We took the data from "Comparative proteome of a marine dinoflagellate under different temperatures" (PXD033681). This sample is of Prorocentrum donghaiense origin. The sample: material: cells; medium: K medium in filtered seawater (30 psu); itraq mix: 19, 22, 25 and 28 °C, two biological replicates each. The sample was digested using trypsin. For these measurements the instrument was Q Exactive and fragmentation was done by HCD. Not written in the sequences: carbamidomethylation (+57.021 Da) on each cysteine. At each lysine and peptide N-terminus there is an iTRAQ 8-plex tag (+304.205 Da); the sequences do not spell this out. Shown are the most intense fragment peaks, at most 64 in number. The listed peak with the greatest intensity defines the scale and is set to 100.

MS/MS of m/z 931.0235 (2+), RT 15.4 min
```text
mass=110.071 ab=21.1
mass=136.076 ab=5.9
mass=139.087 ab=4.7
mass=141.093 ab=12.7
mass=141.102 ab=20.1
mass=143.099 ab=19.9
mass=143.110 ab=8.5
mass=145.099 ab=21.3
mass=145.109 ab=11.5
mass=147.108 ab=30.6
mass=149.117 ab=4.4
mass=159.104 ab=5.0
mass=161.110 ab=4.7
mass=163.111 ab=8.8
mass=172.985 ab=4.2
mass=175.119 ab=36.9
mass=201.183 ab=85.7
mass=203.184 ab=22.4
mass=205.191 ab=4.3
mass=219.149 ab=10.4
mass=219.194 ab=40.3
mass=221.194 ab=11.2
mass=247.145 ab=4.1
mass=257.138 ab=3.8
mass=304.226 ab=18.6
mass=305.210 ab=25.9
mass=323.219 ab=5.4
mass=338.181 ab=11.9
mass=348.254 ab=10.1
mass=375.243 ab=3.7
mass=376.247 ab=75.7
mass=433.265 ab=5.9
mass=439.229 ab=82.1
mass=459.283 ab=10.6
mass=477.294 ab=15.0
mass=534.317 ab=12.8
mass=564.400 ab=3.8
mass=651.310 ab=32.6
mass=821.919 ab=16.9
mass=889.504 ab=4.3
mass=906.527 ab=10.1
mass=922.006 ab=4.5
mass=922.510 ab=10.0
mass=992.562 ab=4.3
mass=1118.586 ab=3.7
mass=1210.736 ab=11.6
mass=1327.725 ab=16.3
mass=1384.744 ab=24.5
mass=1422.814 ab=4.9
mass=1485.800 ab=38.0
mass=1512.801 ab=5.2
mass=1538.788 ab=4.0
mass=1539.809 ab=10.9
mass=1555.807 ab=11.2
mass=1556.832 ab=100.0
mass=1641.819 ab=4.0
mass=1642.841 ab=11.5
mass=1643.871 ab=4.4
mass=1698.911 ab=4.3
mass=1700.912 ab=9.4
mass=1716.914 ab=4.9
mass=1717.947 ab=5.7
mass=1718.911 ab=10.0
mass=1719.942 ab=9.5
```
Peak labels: 136.076 [imm Y], 175.119 [y1], 305.210 [cleaved tag], 338.181 [y2], 348.254 [a1], 376.247 [b1], 439.229 [y3], 459.283 [b2-H2O], 477.294 [b2], 534.317 [b3], 651.310 [y5], 889.504 [PFKPD internal], 922.006 [prec-H2O++], 922.510 [prec-NH3++], 1210.736 [b6], 1327.725 [y8], 1384.744 [y9], 1422.814 [b8], 1485.800 [y10]
Peptide: ATGPFKPDTYR (0.99)
Modified residues: only the fixed ones
Formula: C71[13C]14H133N21[15N]2O23
Share of listed intensity explained: 41%